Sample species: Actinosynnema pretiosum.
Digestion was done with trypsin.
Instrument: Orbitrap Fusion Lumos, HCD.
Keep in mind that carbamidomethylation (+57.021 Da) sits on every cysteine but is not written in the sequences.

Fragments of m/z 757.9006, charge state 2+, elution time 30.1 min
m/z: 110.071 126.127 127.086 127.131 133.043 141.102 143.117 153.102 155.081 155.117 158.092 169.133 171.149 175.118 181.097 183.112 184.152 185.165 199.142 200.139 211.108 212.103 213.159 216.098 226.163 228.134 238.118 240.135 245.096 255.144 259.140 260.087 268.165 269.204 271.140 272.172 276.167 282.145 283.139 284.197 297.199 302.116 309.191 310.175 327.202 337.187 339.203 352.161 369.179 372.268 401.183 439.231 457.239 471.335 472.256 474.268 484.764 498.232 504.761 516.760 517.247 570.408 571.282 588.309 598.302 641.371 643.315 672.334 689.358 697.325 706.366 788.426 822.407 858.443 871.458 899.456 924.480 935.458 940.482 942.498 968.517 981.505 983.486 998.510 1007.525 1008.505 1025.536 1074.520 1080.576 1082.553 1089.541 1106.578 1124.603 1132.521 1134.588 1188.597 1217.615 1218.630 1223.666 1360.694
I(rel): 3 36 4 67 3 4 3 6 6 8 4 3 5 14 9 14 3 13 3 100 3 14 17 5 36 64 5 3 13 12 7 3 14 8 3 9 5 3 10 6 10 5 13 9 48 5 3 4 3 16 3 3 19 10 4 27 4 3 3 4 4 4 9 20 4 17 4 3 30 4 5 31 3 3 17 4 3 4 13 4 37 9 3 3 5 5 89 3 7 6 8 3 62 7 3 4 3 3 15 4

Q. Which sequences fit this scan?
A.
- NLVVGPM[Oxidation]VTNPTTR (secure, 99%)

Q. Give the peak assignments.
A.
  158.092 y1-NH3
  175.118 y1
  200.139 a2
  211.108 b2-NH3
  228.134 b2
  259.140 y2-NH3
  276.167 y2
  302.116 int GPM[Oxidation]
  309.191 b3-H2O
  310.175 b3-NH3
  327.202 b3
  401.183 int VGPM[Oxidation]
  457.239 y4-NH3
  474.268 y4
  484.764 y9-CH4SO(2+)
  516.760 y9(2+)
  571.282 y5-NH3
  588.309 y5
  672.334 y6-NH3
  689.358 y6
  788.426 y7
  871.458 y8-CH4SO
  935.458 y8
  968.517 y9-CH4SO
  1025.536 y10-CH4SO
  1089.541 y10
  1124.603 y11-CH4SO
  1188.597 y11
  1223.666 y12-CH4SO

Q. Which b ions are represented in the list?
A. b2 and b3.